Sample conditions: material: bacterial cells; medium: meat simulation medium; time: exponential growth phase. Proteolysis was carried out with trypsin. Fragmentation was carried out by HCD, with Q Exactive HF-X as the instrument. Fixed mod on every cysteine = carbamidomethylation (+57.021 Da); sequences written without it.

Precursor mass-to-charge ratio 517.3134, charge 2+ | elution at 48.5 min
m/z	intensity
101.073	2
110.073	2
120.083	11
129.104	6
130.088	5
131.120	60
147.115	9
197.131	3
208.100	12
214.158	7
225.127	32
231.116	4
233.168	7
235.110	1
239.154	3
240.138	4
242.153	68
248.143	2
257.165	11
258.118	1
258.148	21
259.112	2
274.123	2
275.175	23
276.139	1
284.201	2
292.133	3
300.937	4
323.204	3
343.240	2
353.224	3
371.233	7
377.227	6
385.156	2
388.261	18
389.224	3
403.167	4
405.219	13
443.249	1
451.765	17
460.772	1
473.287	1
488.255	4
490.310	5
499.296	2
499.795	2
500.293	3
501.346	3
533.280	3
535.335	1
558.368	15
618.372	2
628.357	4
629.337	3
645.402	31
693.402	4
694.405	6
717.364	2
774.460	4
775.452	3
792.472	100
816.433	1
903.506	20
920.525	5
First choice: LQFSGLIQK - 99%
Formula: C48H80N12O13 | Monoisotopic mass: 1032.5968 Da | Error: +14.9 ppm | Explained intensity: 75% | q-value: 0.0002 | From protein: Putative transcriptional regulator (MarR family) (BTBSAS_280001, A0A1D2LNV3) | Protein's organism: Brochothrix thermosphacta | Residues whose order the peaks leave open: none
Ion assignments:
m/z 147.115: y1
m/z 275.175: y2
m/z 388.261: y3
m/z 501.346: y4
m/z 558.368: y5
m/z 645.402: y6
m/z 323.204: y6^2
m/z 792.472: y7
m/z 920.525: y8
m/z 460.772: y8^2
m/z 242.153: b2
m/z 389.224: b3
m/z 533.280: b5
m/z 129.104: y1-18
m/z 130.088: y1-17
m/z 257.165: y2-18
m/z 258.148: y2-17
m/z 371.233: y3-17
m/z 774.460: y7-18
m/z 775.452: y7-17
m/z 903.506: y8-17
m/z 451.765: y8-18^2
m/z 225.127: b2-17
m/z 628.357: b6-18
m/z 629.337: b6-17
m/z 214.158: a2
m/z 235.110: internal FS
m/z 248.143: internal QF-28
m/z 274.123: internal FSG-18
m/z 276.139: internal QF
m/z 284.201: internal GLI
m/z 292.133: internal FSG
m/z 405.219: internal FSGL
m/z 101.073: immonium Q
m/z 120.083: immonium F